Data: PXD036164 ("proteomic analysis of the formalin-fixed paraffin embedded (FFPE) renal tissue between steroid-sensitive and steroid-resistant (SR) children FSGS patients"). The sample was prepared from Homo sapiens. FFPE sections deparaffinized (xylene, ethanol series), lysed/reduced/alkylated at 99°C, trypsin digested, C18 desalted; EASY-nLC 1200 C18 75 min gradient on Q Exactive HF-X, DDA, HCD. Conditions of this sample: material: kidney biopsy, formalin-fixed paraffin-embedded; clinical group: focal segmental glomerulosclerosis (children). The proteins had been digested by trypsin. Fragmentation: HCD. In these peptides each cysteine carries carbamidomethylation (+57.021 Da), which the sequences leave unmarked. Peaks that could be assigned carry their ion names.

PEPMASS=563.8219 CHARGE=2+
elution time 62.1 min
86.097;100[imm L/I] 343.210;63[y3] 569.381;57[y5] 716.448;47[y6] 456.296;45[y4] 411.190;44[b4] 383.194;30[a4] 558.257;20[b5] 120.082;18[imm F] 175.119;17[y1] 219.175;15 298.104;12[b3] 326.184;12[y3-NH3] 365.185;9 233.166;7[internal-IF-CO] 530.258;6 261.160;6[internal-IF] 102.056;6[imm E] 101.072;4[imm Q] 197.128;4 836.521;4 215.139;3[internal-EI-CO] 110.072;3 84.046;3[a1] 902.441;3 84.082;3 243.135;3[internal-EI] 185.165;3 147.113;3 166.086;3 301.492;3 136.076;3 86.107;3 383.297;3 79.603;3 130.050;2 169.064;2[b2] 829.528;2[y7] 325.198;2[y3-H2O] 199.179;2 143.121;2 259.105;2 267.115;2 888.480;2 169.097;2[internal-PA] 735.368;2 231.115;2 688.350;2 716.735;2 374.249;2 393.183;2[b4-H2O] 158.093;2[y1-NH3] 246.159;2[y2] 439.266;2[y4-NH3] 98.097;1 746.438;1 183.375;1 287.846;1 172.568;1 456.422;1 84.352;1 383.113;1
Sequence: (-17.03)-QGEIFLLPAR
Certainty: 0.99
Molecular formula: C53H83N13O14
Share of listed intensity explained: 83%
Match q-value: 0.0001
Protein: 3-hydroxyanthranilate 3,4-dioxygenase (HAAO, P46952)
Protein positions: 79-88
Measured neutral mass: 1125.629 Da
Order not shown by the fragments: Q1-G2